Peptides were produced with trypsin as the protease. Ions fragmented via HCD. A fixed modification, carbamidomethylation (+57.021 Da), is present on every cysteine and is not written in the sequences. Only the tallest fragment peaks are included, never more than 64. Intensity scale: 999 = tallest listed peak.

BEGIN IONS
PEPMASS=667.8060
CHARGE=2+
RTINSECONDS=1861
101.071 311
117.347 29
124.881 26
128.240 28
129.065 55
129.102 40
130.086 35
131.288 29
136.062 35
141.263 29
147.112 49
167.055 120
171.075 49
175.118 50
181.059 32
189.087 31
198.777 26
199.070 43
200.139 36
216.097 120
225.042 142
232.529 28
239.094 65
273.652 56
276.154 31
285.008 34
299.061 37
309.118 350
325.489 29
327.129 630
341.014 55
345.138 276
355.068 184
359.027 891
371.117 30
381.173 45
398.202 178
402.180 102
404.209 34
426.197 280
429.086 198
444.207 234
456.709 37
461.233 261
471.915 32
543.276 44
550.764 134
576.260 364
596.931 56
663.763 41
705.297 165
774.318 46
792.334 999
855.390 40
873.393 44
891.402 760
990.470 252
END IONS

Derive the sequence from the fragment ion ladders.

The 2+ precursor ion, m/z 667.8060, has neutral mass 1333.597 Da.

Beginning at water plus a proton (19.018), read the y ions from the C-terminus:
y1 147.112: +128.094 = K
y2 276.154: +129.042 = E
y3 404.209: +128.055 = Q
y4 461.233: +57.024 = G
y5 576.260: +115.027 = a gap consistent with D
y6 705.297: +129.037 = E
y7 792.334: +87.037 = S
y8 891.402: +99.068 = V
y9 990.470: +99.068 = V
Last y ion to MH+: 344.13 = residues not identified by this step

From a start of one proton (1.007), the b ions read from the N-terminal end:
b ion 345.138: +344.131 = residues not identified by this step
b ion 444.207: +99.069 = V
b ion 543.276: +99.069 = V

Together the steps give <344.131>VVSE<115.027>GQEK, with each open stretch written as its mass.

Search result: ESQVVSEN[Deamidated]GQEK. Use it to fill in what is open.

The gap of 344.131 is ESQ, calculated 344.133.
The gap of 115.027 is N[Deamidated], calculated 115.027.
The peptide's calculated mass is 1333.600 Da.

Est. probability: 99%
Fragment assignments:
| m/z | ion |
|---|---|
| 147.112 | y1+ |
| 276.154 | y2+ |
| 404.209 | y3+ |
| 461.233 | y4+ |
| 576.260 | y5+ |
| 705.297 | y6+ |
| 792.334 | y7+ |
| 891.402 | y8+ |
| 990.470 | y9+ |
| 345.138 | b3+ |
| 444.207 | b4+ |
| 543.276 | b5+ |
| 129.102 | y1-H2O+ |
| 130.086 | y1-NH3+ |
| 774.318 | y7-H2O+ |
| 873.393 | y8-H2O+ |
| 550.764 | y10-H2O++ |
| 199.070 | b2-H2O+ |
| 327.129 | b3-H2O+ |
| 426.197 | b4-H2O+ |
| 189.087 | a2+ |
| 216.097 | internal SQ |
| 101.071 | immonium Q |